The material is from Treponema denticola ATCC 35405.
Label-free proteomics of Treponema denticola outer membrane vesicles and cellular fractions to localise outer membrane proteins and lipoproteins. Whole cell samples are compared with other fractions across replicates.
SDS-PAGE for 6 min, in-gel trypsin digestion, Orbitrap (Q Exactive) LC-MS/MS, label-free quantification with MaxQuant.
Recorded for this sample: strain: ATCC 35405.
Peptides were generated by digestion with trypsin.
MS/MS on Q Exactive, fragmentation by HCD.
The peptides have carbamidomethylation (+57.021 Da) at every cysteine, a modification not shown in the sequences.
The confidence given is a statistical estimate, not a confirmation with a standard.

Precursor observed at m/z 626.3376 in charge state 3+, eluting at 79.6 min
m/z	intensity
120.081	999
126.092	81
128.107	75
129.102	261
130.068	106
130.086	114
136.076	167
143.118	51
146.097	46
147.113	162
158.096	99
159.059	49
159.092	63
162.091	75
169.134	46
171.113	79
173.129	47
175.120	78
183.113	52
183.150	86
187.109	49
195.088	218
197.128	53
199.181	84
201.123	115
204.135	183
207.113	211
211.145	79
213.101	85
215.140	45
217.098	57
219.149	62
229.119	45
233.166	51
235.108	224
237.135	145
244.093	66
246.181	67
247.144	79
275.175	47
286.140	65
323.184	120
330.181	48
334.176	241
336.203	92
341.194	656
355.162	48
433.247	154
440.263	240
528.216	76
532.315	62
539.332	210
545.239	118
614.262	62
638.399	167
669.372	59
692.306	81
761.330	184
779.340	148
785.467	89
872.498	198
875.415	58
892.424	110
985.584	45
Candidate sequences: {"[+42.0106]-KDAGMFSLISFVVVHGK": "90%"}
PTMs: acetylation on the N-terminus | Bond coverage: 14 of 16 | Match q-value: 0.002 | From protein: Outer membrane hemin-binding protein A (TDE_2056, Q73L10) | Residues: 331-347 | Protein's organism: Treponema denticola
Fragment annotation: F immonium (120.081); y1-H2O (129.102); y1-NH3 (130.086); a1 (143.118); y1 (147.113); b1 (171.113); internal SL-CO (173.129); internal SL-H2O (183.113); y2-NH3 (187.109); internal HG (195.088); internal SL (201.123); y2 (204.135); internal FS-CO (207.113); internal FS-H2O (217.098); internal FV-CO (219.149); internal FS (235.108); internal VH (237.135); internal DAG (244.093); internal FV (247.144); b2 (286.140); y3-H2O (323.184); internal SFV (334.176); internal VVH (336.203); y3 (341.194); internal SFVV (433.247); y4 (440.263); b5-NH3 (528.216); y5 (539.332); b5 (545.239); y6 (638.399); b6 (692.306); b7-H2O (761.330); b7 (779.340); y7 (785.467); y8 (872.498); b8 (892.424); y9 (985.584)